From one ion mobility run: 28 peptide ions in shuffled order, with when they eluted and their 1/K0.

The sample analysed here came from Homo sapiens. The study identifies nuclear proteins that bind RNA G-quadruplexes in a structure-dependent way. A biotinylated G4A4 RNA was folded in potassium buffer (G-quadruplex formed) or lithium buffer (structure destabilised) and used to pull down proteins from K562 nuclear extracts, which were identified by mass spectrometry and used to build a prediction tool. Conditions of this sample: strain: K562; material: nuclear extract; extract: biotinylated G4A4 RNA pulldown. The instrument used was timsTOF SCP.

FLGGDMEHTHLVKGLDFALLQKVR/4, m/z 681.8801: 32.0 min, 1/K0 0.939
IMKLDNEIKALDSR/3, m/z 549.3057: 24.3 min, 1/K0 0.822
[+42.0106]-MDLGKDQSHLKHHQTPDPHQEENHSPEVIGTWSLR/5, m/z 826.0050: 21.9 min, 1/K0 1.003
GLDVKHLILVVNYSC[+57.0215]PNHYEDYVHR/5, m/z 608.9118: 31.7 min, 1/K0 0.863
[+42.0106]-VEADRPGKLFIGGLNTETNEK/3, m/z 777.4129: 28.4 min, 1/K0 0.936
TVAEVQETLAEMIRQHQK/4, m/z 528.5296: 32.8 min, 1/K0 0.788
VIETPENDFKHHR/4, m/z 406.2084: 12.3 min, 1/K0 0.666
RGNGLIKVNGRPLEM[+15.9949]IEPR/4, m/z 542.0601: 19.1 min, 1/K0 0.869
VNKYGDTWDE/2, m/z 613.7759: 18.2 min, 1/K0 0.882
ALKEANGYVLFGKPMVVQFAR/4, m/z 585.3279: 31.6 min, 1/K0 0.883
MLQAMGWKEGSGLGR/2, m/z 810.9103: 24.1 min, 1/K0 1.099
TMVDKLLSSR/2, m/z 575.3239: 23.9 min, 1/K0 0.912
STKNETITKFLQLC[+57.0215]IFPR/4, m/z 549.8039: 36.5 min, 1/K0 0.822
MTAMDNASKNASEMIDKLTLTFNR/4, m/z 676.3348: 40.6 min, 1/K0 0.884
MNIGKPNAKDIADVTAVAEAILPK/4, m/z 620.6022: 41.0 min, 1/K0 0.925
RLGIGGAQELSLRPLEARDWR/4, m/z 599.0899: 27.8 min, 1/K0 0.879
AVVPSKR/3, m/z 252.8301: 5.8 min, 1/K0 0.618
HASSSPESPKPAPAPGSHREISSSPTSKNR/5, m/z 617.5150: 7.5 min, 1/K0 0.892
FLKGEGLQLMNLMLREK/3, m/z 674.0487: 35.8 min, 1/K0 0.969
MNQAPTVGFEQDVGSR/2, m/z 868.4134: 22.6 min, 1/K0 1.057
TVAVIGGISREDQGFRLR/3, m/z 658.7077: 24.7 min, 1/K0 0.924
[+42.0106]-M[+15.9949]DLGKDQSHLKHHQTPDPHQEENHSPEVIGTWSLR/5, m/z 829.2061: 19.6 min, 1/K0 1.003
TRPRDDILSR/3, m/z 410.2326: 11.4 min, 1/K0 0.707
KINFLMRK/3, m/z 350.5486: 16.3 min, 1/K0 0.674
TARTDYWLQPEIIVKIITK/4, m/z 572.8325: 41.7 min, 1/K0 0.835
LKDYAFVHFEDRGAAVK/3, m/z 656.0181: 21.2 min, 1/K0 0.912
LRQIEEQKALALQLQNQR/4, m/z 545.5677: 21.1 min, 1/K0 0.853
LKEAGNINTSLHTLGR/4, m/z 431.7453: 17.5 min, 1/K0 0.772